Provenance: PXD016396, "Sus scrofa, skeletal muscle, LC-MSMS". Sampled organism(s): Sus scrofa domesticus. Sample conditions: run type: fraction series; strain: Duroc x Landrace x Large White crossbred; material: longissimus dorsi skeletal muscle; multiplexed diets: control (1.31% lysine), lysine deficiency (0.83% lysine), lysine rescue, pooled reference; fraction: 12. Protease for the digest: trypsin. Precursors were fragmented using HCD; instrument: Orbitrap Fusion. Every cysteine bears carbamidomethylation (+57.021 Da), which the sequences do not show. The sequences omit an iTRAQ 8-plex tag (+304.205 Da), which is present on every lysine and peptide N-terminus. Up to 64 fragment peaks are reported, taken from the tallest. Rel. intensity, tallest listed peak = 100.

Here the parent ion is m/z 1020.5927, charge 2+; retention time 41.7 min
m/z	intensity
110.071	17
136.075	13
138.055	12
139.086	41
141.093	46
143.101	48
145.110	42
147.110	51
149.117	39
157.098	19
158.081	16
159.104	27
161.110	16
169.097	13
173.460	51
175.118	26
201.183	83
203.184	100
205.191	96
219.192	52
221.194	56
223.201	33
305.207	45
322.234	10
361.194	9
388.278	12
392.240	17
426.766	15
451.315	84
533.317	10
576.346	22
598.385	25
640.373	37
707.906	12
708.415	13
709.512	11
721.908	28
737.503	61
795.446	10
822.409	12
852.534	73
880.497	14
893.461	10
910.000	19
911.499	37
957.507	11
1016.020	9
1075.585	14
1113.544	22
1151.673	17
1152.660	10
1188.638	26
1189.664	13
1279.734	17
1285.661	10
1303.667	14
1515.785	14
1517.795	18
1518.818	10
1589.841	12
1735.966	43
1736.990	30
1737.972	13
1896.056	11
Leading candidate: KDLGEQYFK
Probability correct: 99%
Formula: C73[13C]21H150N21[15N]3O25
Share of listed intensity explained: 26%
Bonds covered: 7 of 8
Observed mass: 2039.171 Da
Peptide ends: one end was not made by the enzyme
Residues whose order the peaks leave open: G4-E5
Peak identities:
110.071	17	n/a
136.075	13	imm(Y)
138.055	12	n/a
139.086	41	n/a
141.093	46	n/a
143.101	48	n/a
145.110	42	n/a
147.110	51	n/a
149.117	39	n/a
157.098	19	n/a
158.081	16	n/a
159.104	27	n/a
161.110	16	n/a
169.097	13	n/a
173.460	51	n/a
175.118	26	n/a
201.183	83	n/a
203.184	100	n/a
205.191	96	n/a
219.192	52	n/a
221.194	56	n/a
223.201	33	n/a
305.207	45	n/a
322.234	10	n/a
361.194	9	n/a
388.278	12	n/a
392.240	17	n/a
426.766	15	n/a
451.315	84	y_1
533.317	10	n/a
576.346	22	b_5(2+)
598.385	25	y_2
640.373	37	b_6(2+)
707.906	12	n/a
708.415	13	n/a
709.512	11	a_1
721.908	28	b_7(2+)
737.503	61	b_1
795.446	10	b_8(2+)
822.409	12	n/a
852.534	73	b_2
880.497	14	n/a
893.461	10	n/a
910.000	19	n/a
911.499	37	n/a
957.507	11	n/a
1016.020	9	n/a
1075.585	14	y_6
1113.544	22	n/a
1151.673	17	b_5
1152.660	10	n/a
1188.638	26	y_7
1189.664	13	n/a
1279.734	17	b_6
1285.661	10	y_8-H2O
1303.667	14	y_8
1515.785	14	n/a
1517.795	18	n/a
1518.818	10	n/a
1589.841	12	b_8
1735.966	43	n/a
1736.990	30	n/a
1737.972	13	n/a
1896.056	11	n/a